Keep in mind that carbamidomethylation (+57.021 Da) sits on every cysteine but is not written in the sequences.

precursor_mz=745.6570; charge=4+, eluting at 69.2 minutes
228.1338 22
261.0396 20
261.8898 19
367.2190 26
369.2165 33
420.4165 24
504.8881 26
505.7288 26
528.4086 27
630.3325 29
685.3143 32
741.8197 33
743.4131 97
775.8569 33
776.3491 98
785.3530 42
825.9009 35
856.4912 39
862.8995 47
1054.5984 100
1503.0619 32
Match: SVSLIILLTDGDPTVGETNPTIIQNNVR, probability 60%
Measured neutral mass: 2978.599 Da
Interpreted peaks: y5 at 630.3325, y6 at 743.4131, y7 at 856.4912, y9 at 1054.5984, b4-H2O at 369.2165

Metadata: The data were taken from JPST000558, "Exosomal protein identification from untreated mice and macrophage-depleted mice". The biological source of the sample is Mus musculus. Experimental condition: material: plasma-derived exosomes; treatment: macrophage depletion. Digested with trypsin. Which instrument? Q Exactive.